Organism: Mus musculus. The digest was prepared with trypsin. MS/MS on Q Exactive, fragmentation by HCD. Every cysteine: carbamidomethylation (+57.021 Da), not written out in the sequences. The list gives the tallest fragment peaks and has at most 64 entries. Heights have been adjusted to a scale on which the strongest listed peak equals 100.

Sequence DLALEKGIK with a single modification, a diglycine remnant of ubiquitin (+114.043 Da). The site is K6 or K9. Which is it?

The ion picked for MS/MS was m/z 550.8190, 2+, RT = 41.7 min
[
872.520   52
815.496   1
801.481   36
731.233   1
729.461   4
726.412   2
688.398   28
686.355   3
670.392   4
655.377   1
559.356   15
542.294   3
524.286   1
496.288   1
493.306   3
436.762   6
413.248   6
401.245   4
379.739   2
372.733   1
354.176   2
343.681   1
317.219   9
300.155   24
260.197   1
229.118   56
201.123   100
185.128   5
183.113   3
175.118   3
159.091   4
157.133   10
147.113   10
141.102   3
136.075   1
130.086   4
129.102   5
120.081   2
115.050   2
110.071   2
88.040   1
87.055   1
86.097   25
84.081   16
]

The site that agrees with y1 at 147.113, y2 at 260.197 and y3 at 317.219 is K6 and not K9. K6 carries the modification: DLALEK[GG]GIK.

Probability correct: 99%
Ions assigned: [(147.113, "y1"), (260.197, "y2"), (317.219, "y3"), (559.356, "y4"), (688.398, "y5"), (801.481, "y6"), (401.245, "y6++"), (872.520, "y7"), (436.762, "y7++"), (493.306, "y8++"), (229.118, "b2"), (300.155, "b3"), (129.102, "y1-H2O"), (130.086, "y1-NH3"), (670.392, "y5-H2O"), (88.040, "a1"), (201.123, "a2"), (157.133, "int. LA-CO"), (185.128, "int. LA"), (413.248, "int. K[GG]GI"), (542.294, "int. LEK[GG]G"), (84.081, "imm(K-NH3)"), (86.097, "imm(L/I)")]